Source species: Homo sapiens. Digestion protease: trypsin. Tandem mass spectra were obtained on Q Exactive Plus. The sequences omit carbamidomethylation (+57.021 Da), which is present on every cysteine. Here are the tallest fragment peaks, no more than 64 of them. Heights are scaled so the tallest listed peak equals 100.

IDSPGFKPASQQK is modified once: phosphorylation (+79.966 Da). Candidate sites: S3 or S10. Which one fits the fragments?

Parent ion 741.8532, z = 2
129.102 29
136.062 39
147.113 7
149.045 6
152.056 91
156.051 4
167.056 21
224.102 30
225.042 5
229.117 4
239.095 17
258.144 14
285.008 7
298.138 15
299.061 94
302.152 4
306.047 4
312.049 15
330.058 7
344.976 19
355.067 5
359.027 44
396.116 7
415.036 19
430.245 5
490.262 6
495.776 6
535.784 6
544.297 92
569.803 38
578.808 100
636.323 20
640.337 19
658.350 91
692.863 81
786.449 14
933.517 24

The site is S3: IDS[Phospho]PGFKPASQQK. Placement on S3 fits y10^2+ at 544.297, y6 at 658.350 and y8 at 933.517; placement on S10 does not.

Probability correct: 99%
Ion assignments: 129.102 is y1-H2O, 147.113 is y1, 229.117 is b2, 258.144 is y2-NH3, 298.138 is b3-H3PO4, 302.152 is int. PGF, 396.116 is b3, 430.245 is int. PGFK, 490.262 is y4, 495.776 is y9^2+, 535.784 is y10-NH3^2+, 544.297 is y10^2+, 578.808 is y11-H3PO4^2+, 636.323 is y12-H3PO4^2+, 640.337 is y6-H2O, 658.350 is y6, 692.863 is precursor-H3PO4^2+, 786.449 is y7, 933.517 is y8